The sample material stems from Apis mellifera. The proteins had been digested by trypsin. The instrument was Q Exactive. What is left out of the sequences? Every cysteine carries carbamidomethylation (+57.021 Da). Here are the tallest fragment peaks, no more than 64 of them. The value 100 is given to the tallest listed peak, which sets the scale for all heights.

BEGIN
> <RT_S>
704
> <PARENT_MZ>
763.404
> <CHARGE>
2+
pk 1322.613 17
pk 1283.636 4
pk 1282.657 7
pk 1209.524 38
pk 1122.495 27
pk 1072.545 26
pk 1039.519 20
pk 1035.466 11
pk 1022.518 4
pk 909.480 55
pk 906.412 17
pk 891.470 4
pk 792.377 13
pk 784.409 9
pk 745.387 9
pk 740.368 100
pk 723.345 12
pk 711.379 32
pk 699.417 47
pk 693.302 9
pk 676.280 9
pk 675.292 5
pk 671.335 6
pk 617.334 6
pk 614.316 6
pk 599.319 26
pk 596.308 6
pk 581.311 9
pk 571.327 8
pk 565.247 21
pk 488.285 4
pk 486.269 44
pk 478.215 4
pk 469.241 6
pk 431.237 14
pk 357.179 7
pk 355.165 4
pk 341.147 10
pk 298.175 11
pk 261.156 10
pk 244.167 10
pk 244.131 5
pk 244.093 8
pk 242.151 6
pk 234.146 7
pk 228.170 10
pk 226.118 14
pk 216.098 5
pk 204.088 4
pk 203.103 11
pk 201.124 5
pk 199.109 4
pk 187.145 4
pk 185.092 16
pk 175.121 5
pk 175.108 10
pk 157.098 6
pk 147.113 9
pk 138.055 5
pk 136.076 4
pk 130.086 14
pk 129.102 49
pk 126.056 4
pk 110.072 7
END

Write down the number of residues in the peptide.
13 residues long.

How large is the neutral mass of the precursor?
Mass (neutral) 1524.793 Da, computed as (m/z − 1.00728) × 2.

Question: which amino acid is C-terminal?
The residue is lysine (K).

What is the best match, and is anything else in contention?
EPVKYPTPQPQNK
Confidence: 0.99

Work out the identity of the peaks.
129.10 y(1)-H2O; 130.09 y(1)-NH3; 136.08 imm. Y; 147.11 y(1); 199.11 a(2); 244.13 y(2)-NH3; 261.16 y(2); 298.18 a(3); 469.24 y(4)-NH3; 486.27 y(4); 488.29 int PVKY; 599.32 b(5)-H2O; 617.33 b(5); 711.38 y(6); 891.47 y(8)-H2O; 909.48 y(8); 1072.55 y(9)
Likely also present: TTLSSENVQSDESK, 2+, precursor 762.85. Ions: 203.10 b(2); 234.15 y(2); 478.22 y(4); 565.25 y(5); 693.30 y(6); 792.38 y(7); 906.41 y(8); 1035.47 y(9); 1122.50 y(10); 1209.52 y(11); 1322.61 y(12)